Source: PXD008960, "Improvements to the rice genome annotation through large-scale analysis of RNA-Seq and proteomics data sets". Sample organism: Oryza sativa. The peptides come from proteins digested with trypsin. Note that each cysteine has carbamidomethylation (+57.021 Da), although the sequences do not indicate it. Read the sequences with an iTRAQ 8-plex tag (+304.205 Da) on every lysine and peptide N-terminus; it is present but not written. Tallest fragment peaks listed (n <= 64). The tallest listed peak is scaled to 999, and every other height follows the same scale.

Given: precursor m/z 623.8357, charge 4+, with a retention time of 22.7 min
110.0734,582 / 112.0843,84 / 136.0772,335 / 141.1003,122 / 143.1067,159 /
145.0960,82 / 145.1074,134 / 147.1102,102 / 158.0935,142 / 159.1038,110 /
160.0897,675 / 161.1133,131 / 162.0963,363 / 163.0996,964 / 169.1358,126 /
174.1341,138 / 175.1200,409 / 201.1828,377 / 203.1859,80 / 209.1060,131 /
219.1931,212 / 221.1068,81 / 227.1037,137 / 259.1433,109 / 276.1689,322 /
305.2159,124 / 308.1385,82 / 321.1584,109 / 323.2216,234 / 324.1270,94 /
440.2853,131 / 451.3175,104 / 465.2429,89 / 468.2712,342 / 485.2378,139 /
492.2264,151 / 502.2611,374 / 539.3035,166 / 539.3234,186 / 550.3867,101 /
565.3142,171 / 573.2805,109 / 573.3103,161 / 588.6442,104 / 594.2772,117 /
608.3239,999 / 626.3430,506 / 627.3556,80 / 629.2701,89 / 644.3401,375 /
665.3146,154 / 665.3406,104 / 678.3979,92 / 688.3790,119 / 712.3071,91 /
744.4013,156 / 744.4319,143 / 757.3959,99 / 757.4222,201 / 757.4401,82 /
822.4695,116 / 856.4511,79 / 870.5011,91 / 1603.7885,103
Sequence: YASPVPAHADHTAILAAPETR (very strong, 99%)
PTMs: only the fixed ones
Elemental formula: C104[13C]7H174N31[15N]O33
Theoretical neutral mass: 2491.3126 Da
Precursor mass error: +0.4 ppm
Intensity explained: 46%
Observed mass: 2491.314 Da
Assignments:
110.0734,582 (imm. H) / 112.0843,84 (?) / 136.0772,335 (imm. Y) / 141.1003,122 (?) / 143.1067,159 (?) /
145.0960,82 (?) / 145.1074,134 (?) / 147.1102,102 (?) / 158.0935,142 (y1-NH3) / 159.1038,110 (?) /
160.0897,675 (?) / 161.1133,131 (?) / 162.0963,363 (?) / 163.0996,964 (?) / 169.1358,126 (?) /
174.1341,138 (?) / 175.1200,409 (y1) / 201.1828,377 (?) / 203.1859,80 (?) / 209.1060,131 (int(AH)) /
219.1931,212 (?) / 221.1068,81 (?) / 227.1037,137 (int(PE)) / 259.1433,109 (y2-NH3) / 276.1689,322 (y2) /
305.2159,124 (cleaved tag) / 308.1385,82 (?) / 321.1584,109 (?) / 323.2216,234 (?) / 324.1270,94 (?) /
440.2853,131 (a1) / 451.3175,104 (?) / 465.2429,89 (?) / 468.2712,342 (b1) / 485.2378,139 (y4-NH3) /
492.2264,151 (?) / 502.2611,374 (y4) / 539.3035,166 (b2) / 539.3234,186 (?) / 550.3867,101 (?) /
565.3142,171 (?) / 573.2805,109 (?) / 573.3103,161 (y5) / 588.6442,104 (?) / 594.2772,117 (?) /
608.3239,999 (b3-H2O) / 626.3430,506 (b3) / 627.3556,80 (?) / 629.2701,89 (?) / 644.3401,375 (y6) /
665.3146,154 (?) / 665.3406,104 (?) / 678.3979,92 (?) / 688.3790,119 (?) / 712.3071,91 (?) /
744.4013,156 (?) / 744.4319,143 (?) / 757.3959,99 (?) / 757.4222,201 (y7) / 757.4401,82 (?) /
822.4695,116 (b5) / 856.4511,79 (?) / 870.5011,91 (y8) / 1603.7885,103 (?)